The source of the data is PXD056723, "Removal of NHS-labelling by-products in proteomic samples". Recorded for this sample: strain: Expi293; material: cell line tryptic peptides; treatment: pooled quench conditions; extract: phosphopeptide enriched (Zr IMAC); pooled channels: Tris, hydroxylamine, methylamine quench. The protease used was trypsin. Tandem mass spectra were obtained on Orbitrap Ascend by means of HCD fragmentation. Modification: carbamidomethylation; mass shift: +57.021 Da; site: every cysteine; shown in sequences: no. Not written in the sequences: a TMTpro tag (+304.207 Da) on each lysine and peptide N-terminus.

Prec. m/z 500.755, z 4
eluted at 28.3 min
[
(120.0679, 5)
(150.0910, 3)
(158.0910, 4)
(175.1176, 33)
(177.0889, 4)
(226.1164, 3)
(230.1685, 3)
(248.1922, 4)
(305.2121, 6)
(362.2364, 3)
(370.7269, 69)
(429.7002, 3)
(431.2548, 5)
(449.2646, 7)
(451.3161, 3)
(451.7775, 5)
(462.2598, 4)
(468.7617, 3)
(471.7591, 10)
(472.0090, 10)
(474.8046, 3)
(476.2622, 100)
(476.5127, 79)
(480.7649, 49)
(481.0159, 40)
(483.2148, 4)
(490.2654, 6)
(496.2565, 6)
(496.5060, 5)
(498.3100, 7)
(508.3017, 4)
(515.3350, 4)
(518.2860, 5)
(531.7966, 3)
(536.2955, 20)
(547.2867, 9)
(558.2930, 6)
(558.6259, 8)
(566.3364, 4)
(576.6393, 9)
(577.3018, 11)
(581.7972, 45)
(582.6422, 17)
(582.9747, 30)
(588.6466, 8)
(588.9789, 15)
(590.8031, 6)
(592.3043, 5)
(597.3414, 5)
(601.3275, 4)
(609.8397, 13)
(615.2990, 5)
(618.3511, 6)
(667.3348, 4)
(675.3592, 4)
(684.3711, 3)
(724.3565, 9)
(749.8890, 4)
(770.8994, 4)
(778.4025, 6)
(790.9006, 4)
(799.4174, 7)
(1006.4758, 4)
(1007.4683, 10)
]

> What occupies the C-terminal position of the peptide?
Arginine, R.

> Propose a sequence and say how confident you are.
GSSMGVRNS(+79.97)PQALRR
Confidence: near certain, 99%

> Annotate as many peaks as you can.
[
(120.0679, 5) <unknown>
(150.0910, 3) <unknown>
(158.0910, 4) <y1-17>
(175.1176, 33) <y1>
(177.0889, 4) <unknown>
(226.1164, 3) <internal PQ>
(230.1685, 3) <unknown>
(248.1922, 4) <unknown>
(305.2121, 6) <tag ion>
(362.2364, 3) <b1>
(370.7269, 69) <y6^2+>
(429.7002, 3) <unknown>
(431.2548, 5) <b2-18>
(449.2646, 7) <b2>
(451.3161, 3) <unknown>
(451.7775, 5) <unknown>
(462.2598, 4) <y8-98^2+>
(468.7617, 3) <unknown>
(471.7591, 10) <unknown>
(472.0090, 10) <unknown>
(474.8046, 3) <unknown>
(476.2622, 100) <prec-98^4+>
(476.5127, 79) <prec-98^4+ 13C>
(480.7649, 49) <unknown>
(481.0159, 40) <unknown>
(483.2148, 4) <unknown>
(490.2654, 6) <b7^2+>
(496.2565, 6) <prec-18^4+>
(496.5060, 5) <prec-18^4+ 13C>
(498.3100, 7) <y4-17>
(508.3017, 4) <a3>
(515.3350, 4) <y4>
(518.2860, 5) <b3-18>
(531.7966, 3) <unknown>
(536.2955, 20) <b3>
(547.2867, 9) <b8^2+>
(558.2930, 6) <unknown>
(558.6259, 8) <unknown>
(566.3364, 4) <internal PQALR>
(576.6393, 9) <unknown>
(577.3018, 11) <unknown>
(581.7972, 45) <b9-98^2+>
(582.6422, 17) <unknown>
(582.9747, 30) <unknown>
(588.6466, 8) <unknown>
(588.9789, 15) <unknown>
(590.8031, 6) <unknown>
(592.3043, 5) <unknown>
(597.3414, 5) <unknown>
(601.3275, 4) <unknown>
(609.8397, 13) <unknown>
(615.2990, 5) <unknown>
(618.3511, 6) <y11-98^2+>
(667.3348, 4) <b4>
(675.3592, 4) <unknown>
(684.3711, 3) <unknown>
(724.3565, 9) <b5>
(749.8890, 4) <unknown>
(770.8994, 4) <y14-98^2+>
(778.4025, 6) <unknown>
(790.9006, 4) <unknown>
(799.4174, 7) <unknown>
(1006.4758, 4) <unknown>
(1007.4683, 10) <unknown>
]